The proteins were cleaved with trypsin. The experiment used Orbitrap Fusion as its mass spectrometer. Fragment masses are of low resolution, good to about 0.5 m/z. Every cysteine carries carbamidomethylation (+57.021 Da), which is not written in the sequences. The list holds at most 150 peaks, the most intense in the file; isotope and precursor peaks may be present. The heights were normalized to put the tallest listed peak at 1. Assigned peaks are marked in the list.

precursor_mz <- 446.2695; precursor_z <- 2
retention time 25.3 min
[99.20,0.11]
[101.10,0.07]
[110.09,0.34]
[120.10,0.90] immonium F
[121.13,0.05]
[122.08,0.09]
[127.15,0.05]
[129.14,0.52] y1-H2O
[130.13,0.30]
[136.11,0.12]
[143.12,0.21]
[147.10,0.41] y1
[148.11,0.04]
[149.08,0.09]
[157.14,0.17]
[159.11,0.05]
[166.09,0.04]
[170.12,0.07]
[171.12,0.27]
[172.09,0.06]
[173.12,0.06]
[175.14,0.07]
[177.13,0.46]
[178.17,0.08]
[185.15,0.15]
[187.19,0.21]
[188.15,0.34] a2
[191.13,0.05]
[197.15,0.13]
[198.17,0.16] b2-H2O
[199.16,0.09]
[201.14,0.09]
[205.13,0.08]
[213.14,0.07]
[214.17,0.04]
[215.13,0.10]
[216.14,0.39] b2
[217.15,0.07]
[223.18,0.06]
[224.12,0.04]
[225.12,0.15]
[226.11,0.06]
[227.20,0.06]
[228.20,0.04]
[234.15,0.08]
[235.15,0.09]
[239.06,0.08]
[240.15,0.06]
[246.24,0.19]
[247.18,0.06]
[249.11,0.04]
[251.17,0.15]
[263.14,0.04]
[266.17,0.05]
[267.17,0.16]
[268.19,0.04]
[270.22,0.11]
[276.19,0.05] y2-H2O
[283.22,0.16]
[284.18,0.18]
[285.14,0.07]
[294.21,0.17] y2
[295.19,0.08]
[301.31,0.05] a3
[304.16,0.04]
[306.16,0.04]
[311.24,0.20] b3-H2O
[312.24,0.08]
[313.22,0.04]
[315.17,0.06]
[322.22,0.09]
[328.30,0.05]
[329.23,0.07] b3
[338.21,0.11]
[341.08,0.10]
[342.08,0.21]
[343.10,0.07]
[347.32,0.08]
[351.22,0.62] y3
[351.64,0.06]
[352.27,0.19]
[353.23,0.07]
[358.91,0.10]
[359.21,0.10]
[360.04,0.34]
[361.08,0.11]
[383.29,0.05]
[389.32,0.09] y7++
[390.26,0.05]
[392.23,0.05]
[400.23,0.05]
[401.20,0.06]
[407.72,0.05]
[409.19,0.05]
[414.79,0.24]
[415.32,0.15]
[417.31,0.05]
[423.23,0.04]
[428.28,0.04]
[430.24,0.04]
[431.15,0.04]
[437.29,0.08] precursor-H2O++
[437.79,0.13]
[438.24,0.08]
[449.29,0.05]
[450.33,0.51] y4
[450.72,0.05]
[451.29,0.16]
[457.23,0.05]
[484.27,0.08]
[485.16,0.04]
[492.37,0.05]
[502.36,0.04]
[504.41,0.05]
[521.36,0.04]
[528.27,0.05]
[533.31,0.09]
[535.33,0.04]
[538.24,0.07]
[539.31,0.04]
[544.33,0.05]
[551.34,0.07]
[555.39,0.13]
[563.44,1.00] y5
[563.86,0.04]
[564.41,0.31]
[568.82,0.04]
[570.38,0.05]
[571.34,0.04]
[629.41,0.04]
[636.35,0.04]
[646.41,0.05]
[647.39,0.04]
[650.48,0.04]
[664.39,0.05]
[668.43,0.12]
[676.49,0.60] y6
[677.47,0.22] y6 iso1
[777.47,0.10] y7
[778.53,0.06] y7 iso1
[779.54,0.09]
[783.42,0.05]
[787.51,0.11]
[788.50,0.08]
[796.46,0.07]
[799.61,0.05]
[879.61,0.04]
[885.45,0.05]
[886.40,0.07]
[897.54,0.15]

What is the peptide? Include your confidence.
NTILVGFK (prob. 0.99)

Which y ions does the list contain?
y1, y2, y3, y4, y5, y6 and y7.

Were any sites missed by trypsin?
Zero.

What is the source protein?
Coenzyme A biosynthesis bifunctional protein CoaBC (coaBC, A9A2U0), residues 331 to 338.